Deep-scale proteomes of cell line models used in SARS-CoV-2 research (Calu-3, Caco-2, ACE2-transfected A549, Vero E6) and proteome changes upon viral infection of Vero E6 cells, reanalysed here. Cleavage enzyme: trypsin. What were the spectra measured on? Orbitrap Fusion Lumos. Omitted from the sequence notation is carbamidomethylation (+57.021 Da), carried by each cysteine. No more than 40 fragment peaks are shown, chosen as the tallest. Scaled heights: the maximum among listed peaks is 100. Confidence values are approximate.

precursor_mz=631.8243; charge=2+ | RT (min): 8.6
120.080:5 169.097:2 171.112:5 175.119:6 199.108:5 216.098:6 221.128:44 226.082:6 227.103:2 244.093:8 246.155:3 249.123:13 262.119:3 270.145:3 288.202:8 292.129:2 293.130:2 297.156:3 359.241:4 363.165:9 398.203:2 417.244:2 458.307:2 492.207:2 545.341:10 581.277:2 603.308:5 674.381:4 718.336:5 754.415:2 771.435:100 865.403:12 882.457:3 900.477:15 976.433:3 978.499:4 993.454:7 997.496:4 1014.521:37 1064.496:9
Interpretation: TFNEPESVIAR, probability 99%
Molecular formula: C55H87N15O19
Monoisotopic mass: 1261.6303 Da
Precursor error: +3.0 ppm
Matched intensity: 79%
Cleavages seen: 9 of 10
Order taken from the database: T1-F2
Fragment matches:
ion	m/z
imm(F)	120.080
y1	175.119
int EP-CO	199.108
int NE-CO	216.098
a2	221.128
int NE-H2O	226.082
int EP	227.103
int NE	244.093
y2	246.155
b2	249.123
int FN	262.119
y3	359.241
b3	363.165
y4	458.307
b4	492.207
y5	545.341
y6	674.381
y7-NH3	754.415
y7	771.435
y8	900.477
y9-NH3	997.496
y9	1014.521